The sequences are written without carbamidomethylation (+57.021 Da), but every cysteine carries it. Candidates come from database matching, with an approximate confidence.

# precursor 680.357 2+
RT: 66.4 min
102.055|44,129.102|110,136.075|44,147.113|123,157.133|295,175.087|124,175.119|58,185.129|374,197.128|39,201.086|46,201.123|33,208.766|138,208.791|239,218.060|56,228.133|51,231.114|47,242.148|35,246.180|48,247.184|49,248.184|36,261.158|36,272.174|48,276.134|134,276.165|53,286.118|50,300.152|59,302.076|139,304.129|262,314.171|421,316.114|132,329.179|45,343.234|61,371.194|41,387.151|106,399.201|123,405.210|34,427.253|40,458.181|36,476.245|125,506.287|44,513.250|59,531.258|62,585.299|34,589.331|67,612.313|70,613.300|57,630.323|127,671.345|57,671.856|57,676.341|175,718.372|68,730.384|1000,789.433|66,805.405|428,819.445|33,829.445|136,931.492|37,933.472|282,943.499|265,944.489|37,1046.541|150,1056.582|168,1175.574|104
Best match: LAELQSELAETR (confidence 99%)
Modifications: none
Chemical formula: C57H98N16O22
Observed mass: 1358.699 Da
Order not shown by the fragments: L1-A2
Fragment matches:
E immonium 102.055
a2 157.133
y1 175.119
b2 185.129
y2 276.165
b3 314.171
int(LQS) 329.179
int(ELQ) 371.194
y3 405.210
b4 427.253
y4 476.245
y5 589.331
prec-H2O²⁺ 671.345
y6 718.372
y7 805.405
y8 933.472
y9 1046.541
y10 1175.574

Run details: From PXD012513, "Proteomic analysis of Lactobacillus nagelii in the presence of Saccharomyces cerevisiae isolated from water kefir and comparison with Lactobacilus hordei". Sample details: organism: Liquorilactobacillus hordei; strain: TMW 1.1822; material: whole culture cells; treatment: none (single culture); time: 10 hour; medium: water kefir medium. Proteolysis: trypsin. Precursors were fragmented using HCD; instrument: Q Exactive HF.